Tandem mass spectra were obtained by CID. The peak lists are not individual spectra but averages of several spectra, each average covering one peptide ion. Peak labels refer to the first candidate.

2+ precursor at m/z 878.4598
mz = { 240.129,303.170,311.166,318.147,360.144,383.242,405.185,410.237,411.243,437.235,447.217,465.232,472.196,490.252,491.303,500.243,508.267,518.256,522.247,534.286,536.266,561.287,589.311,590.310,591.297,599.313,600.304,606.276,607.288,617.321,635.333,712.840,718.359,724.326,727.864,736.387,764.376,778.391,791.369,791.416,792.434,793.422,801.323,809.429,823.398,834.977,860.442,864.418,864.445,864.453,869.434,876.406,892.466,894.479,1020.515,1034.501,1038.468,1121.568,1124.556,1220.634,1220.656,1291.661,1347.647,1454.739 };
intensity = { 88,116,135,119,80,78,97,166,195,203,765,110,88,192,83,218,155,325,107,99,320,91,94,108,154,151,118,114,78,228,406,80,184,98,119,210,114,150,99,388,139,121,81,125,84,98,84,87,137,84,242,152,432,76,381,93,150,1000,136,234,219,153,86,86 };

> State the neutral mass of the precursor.
Mass (neutral) 1754.905 Da, computed as (m/z − 1.00728) × 2.

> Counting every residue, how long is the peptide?
It contains 16 residues.

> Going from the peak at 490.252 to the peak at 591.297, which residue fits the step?
Gap: 101.045 | Match: threonine (T) | Residue mass: 101.048

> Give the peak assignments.
437.235 (a4); 447.217 (b4-H2O); 465.232 (b4); 490.252 (y4); 508.267 (a5); 518.256 (b5-H2O); 536.266 (b5); 561.287 (y10^2); 591.297 (y5); 617.321 (b6-H2O); 635.333 (b6); 718.359 (b7-H2O); 727.864 (y13^2); 736.387 (b7); 778.391 (y14^2); 791.416 (y7); 864.445 (b8); 869.434 (parent-H2O^2); 892.466 (y8); 1020.515 (y9); 1034.501 (b10-H2O); 1121.568 (y10); 1220.656 (y11); 1291.661 (y12); 1454.739 (y13)

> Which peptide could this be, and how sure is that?
SLTYAVTQTSLTSIDR
Certainty: 99%

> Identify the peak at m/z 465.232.
Identity of m/z 465.232: b4 - the first 4 residues (SLTY), charge 1+.

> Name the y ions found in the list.
y4, y5, y7, y8, y9, y10, y11, y12, y13 and y14.